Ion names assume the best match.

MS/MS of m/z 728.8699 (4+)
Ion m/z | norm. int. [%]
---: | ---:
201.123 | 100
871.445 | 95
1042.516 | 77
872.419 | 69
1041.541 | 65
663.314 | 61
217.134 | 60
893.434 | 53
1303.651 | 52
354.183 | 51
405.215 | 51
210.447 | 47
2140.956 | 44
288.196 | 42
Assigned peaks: 871.445 -> y8 | 872.419 -> y16-H2O++ | 1041.541 -> y10 | 1303.651 -> y12 | 354.183 -> b5
Proposed peptide: GAGPALSDLIAGQVDLMFDGLGSSSQHIR
Confidence: 0.60
Other possibilities: something unlisted [0.40]
Neutral mass: 2911.450 Da

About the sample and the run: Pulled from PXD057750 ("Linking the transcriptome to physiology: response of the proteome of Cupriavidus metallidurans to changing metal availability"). This sample is of Cupriavidus metallidurans CH34 origin. Conditions of this sample: medium: Tris-buffered mineral salt medium with sodium gluconate. Protein digestion was performed with trypsin. Instrument: Orbitrap Exploris 480, HCD.